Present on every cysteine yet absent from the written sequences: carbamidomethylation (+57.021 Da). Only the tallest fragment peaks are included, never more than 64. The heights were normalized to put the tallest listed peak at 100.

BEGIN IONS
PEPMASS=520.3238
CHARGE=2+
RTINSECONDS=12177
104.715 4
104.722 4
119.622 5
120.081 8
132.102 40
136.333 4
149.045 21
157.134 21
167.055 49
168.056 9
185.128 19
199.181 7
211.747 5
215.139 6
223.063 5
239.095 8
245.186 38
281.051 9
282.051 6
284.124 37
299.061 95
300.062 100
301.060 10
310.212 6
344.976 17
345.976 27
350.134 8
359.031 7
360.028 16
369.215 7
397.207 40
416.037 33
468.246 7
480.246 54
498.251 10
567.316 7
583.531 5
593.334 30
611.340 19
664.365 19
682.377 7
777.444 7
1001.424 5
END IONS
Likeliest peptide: LAPGELTIIL [secure, 99%]
Formula: C49H86N10O14; Monoisotopic mass: 1038.6325 Da; Mass error: +0.5 ppm; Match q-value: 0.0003; Species: Homo sapiens; Stretches of unproven order: L1-A2, P3-E5, L6-T7
Marked peaks:
y1: 132.10
y2: 245.19
b2: 185.13
b5: 468.25
b7: 682.38
b7-18: 664.37
b8-18: 777.44
a2: 157.13

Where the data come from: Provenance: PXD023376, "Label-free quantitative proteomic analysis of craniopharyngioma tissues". The biological material was derived from Homo sapiens. The digestion used trypsin. Run on Q Exactive Plus, fragmented with HCD.